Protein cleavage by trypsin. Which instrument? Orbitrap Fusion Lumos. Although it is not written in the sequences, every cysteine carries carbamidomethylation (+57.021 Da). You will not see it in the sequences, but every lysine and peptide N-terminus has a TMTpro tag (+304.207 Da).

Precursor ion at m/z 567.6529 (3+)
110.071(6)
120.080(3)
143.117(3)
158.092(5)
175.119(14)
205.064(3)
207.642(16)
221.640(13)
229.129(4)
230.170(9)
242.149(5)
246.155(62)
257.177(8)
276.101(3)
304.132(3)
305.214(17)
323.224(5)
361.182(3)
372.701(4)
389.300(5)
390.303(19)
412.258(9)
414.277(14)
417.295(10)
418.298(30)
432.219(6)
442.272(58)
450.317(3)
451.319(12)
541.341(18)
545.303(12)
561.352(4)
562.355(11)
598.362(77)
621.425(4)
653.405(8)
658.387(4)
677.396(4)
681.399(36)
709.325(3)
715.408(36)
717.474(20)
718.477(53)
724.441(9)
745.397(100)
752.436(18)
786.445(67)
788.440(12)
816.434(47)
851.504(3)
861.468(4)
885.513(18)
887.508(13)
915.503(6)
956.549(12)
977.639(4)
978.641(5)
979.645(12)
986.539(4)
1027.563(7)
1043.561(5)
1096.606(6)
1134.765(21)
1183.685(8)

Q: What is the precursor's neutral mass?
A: 1699.937 Da, the result of (m/z minus 1.00728) times 3.

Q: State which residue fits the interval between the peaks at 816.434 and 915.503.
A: It works out to 99.069, which fits valine (V) (residue mass 99.068).

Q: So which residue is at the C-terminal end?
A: R, that is, arginine.

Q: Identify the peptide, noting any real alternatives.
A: HVGM(ox)AVAGLLADAR (confidence 0.99)

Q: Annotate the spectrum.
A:
175.119: y1 +R
246.155: y2 +A
361.182: y3 +D
432.219: y4 +A
545.303: y5 +L
658.387: y6 +L
715.408: y7 +G
786.445: y8 +A
885.513: y9 +V
956.549: y10 +A
442.272: b1 +H
221.640: b1++
541.341: b2 +V
598.362: b3 +G
745.397: b4 +M(ox)
816.434: b5 +A
915.503: b6 +V
986.539: b7 +A
1043.561: b8 +G
158.092: y1-NH3
229.129: y2-NH3
1096.606: y12-CH4SO
681.399: b4-CH4SO
752.436: b5-CH4SO
851.504: b6-CH4SO
414.277: a1
788.440: a5
887.508: a6
205.064: int(GM(ox))
242.149: int(AVA)
276.101: int(GM(ox)A)
304.132: int(VGM(ox))
110.071: immonium H
305.214: tag ion

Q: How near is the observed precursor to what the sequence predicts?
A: The expected m/z is 567.6527, making the error +0.3 ppm.